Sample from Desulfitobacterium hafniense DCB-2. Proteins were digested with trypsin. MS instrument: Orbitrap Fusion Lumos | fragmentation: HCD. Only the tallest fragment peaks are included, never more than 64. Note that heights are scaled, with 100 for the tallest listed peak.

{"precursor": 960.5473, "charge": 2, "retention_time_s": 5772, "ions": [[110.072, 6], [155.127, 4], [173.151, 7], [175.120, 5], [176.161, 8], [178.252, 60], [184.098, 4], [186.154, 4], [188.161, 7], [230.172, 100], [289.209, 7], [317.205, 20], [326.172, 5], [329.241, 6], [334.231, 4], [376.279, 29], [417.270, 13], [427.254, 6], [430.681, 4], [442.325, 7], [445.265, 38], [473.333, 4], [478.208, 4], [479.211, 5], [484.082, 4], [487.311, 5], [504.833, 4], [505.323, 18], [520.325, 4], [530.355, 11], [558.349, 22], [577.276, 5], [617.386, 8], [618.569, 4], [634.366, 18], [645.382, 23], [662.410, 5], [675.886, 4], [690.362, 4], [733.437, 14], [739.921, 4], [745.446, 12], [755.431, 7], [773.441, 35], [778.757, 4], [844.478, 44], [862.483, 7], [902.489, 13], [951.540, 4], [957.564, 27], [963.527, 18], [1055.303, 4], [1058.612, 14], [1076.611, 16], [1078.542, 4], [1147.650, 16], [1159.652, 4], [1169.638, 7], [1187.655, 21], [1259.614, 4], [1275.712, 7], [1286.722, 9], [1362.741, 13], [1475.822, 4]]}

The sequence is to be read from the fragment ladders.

Precursor at m/z 960.5473 and 2+, hence neutral mass 1919.080 Da.

y ions in order from the C-terminus, measured from water plus a proton (19.018):
y1 376.279: +357.261 = K(+229.16)
y2 505.323: +129.044 = E
y3 634.366: +129.043 = E
y4 733.437: +99.071 = V
y5 862.483: +129.046 = E
y6 963.527: +101.044 = T
y7 1076.611: +113.084 = L/I
y8 1147.650: +71.039 = A
y9 1275.712: +128.062 = Q
y10 1362.741: +87.029 = S
y11 1475.822: +113.081 = L/I
Subtract the last y ion from the whole peptide (MH+): 444.27 = a gap consistent with N + T, or Q + S, after taking off the terminal +229.16

With a proton (1.007) as the starting point, the b ladder from the N-terminus reads:
b1 317.205: +316.198 = S with the terminal +229.16
b2 445.265: +128.060 = Q
b3 558.349: +113.084 = L/I
b4 645.382: +87.033 = S
b5 773.441: +128.059 = Q
b6 844.478: +71.037 = A
b7 957.564: +113.086 = L/I
b8 1058.612: +101.048 = T
b9 1187.655: +129.043 = E
b10 1286.722: +99.067 = V
Gap between the last b ion and the whole peptide (MH+, less water): 615.35 = a gap, left open

The matching peptide is (tmt)-SQLSQALTEVEEK(tmt); 1919.062 Da is its calculated mass. The masses do not tell L from I, so that choice is not read from the ladders.

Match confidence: 0.99
Fragment ions:
230.172 intact tag
289.209 a1
317.205 b1
376.279 y1
417.270 a2
427.254 b2-H2O
445.265 b2
487.311 y2-H2O
505.323 y2
530.355 a3
558.349 b3
617.386 a4
634.366 y3
645.382 b4
733.437 y4
745.446 a5
755.431 b5-H2O
773.441 b5
844.478 b6
862.483 y5
951.540 precursor-H2O^2+
957.564 b7
963.527 y6
1058.612 b8
1076.611 y7
1147.650 y8
1169.638 b9-H2O
1187.655 b9
1275.712 y9
1286.722 b10
1362.741 y10
1475.822 y11